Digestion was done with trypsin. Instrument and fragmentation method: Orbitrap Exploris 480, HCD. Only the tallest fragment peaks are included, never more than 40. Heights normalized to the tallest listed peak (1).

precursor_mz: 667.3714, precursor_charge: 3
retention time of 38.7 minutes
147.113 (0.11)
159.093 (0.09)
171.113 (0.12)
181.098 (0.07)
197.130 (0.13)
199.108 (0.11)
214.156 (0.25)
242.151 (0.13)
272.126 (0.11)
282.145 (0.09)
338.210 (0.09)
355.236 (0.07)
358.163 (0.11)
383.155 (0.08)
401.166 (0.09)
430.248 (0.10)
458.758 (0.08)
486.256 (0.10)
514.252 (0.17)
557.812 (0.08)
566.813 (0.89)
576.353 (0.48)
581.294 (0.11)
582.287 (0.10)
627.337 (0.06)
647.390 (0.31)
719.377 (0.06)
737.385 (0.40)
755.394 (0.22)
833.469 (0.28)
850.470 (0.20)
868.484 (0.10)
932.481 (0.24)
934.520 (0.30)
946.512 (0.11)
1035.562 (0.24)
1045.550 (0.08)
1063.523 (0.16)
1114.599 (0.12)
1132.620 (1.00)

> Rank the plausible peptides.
{"QLLEDVGLPTTWAPFGKK": "confident, 99%"}

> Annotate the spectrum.
147.113 → y1 +K
576.353 → y5
647.390 → y6 +A
833.469 → y7 +W
934.520 → y8 +T
1035.562 → y9 +T
1132.620 → y10 +P
566.813 → y10^2
242.151 → b2 +QL
355.236 → b3 +L
755.394 → b7
868.484 → b8 +L
458.758 → y8-H2O^2
1114.599 → y10-H2O
557.812 → y10-H2O^2
338.210 → b3-NH3
581.294 → b5-H2O
737.385 → b7-H2O
850.470 → b8-H2O
214.156 → a2
171.113 → int GL
181.098 → int PT-H2O
199.108 → int PT
272.126 → int DVG
358.163 → int LED
401.166 → int EDVG
430.248 → int PFGK
159.093 → immonium W

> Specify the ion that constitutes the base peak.
That's y10 at m/z 1132.620, in other words the last 10 residues (PTTWAPFGKK), charge 1+.